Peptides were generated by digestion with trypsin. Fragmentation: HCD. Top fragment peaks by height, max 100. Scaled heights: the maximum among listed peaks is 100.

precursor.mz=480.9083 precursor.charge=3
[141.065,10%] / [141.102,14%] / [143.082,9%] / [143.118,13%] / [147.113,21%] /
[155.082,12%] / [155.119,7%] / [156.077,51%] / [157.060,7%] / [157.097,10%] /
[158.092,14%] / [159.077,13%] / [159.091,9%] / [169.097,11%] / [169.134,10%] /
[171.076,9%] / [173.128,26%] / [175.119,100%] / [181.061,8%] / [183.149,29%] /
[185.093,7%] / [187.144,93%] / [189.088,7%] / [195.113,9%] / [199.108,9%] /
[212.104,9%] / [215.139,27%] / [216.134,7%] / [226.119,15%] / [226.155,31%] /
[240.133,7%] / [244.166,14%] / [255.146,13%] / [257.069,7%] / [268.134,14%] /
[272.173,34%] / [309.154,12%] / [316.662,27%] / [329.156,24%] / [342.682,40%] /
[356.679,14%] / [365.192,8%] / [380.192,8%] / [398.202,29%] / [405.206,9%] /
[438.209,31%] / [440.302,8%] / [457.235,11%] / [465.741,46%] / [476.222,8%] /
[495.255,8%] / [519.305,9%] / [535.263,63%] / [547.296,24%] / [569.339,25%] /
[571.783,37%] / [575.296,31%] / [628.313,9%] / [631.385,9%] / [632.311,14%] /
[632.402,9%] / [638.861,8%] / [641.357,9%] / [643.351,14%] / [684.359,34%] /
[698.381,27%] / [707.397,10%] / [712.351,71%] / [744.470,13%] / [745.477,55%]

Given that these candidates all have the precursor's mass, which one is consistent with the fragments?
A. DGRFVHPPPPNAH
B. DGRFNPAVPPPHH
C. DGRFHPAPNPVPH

Best fit: A
Number of matched b and y ions: 12 for A, 3 for B and 3 for C.

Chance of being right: 0.99
Explained peaks: 156.077 y1 | 268.134 y5(2+) | 309.154 internal PPN | 316.662 y6(2+) | 329.156 b3 | 356.679 b6(2+) | 380.192 internal PPNA | 405.206 b7(2+) | 438.209 y4 | 476.222 b4 | 535.263 y5 | 547.296 a5 | 575.296 b5 | 632.311 y6 | 684.359 a6 | 712.351 b6